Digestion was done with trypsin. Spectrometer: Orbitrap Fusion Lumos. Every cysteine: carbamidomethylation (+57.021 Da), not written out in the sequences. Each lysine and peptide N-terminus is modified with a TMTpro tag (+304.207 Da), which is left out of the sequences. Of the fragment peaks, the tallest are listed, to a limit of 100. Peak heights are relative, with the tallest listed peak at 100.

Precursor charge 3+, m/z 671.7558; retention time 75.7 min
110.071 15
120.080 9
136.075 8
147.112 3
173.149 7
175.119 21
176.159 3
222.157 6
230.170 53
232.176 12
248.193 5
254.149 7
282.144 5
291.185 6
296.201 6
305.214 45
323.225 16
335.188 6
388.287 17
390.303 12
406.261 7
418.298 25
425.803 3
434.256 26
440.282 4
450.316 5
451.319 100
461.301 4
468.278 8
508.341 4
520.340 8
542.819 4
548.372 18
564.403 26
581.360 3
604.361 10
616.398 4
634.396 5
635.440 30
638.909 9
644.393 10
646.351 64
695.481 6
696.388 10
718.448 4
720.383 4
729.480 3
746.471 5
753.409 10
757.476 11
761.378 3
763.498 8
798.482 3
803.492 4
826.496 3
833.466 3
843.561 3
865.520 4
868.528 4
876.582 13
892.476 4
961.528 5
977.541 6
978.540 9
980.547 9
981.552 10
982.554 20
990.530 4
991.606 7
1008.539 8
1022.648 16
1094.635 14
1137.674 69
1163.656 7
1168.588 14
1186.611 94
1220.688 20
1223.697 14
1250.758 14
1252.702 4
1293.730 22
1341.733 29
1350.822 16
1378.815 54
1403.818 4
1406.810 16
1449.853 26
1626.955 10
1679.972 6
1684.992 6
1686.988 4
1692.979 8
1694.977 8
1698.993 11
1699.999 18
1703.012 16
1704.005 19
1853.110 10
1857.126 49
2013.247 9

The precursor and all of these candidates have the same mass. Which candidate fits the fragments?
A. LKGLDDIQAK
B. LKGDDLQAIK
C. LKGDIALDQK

LKGDDLQAIK (B).

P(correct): 99%
Interpreted peaks: 451.319 y1, 564.403 y2, 635.440 y3, 763.498 y4, 876.582 y5, 991.606 y6, 1163.656 y8, 798.482 y9^2+, 418.298 b1, 425.803 b2^2+, 1022.648 b4, 1137.674 b5, 1250.758 b6, 1378.815 b7, 1449.853 b8, 746.471 y4-NH3, 390.303 a1, 1350.822 a7, 2013.247 precursor, 720.383 int(KGDD), 305.214 tag ion
Likely interfering peptide: YLDGLTAER, 2+, precursor 671.37. Ions: 175.119 y1, 581.360 b2, 646.351 y6, 696.388 b3, 753.409 b4, 761.378 y7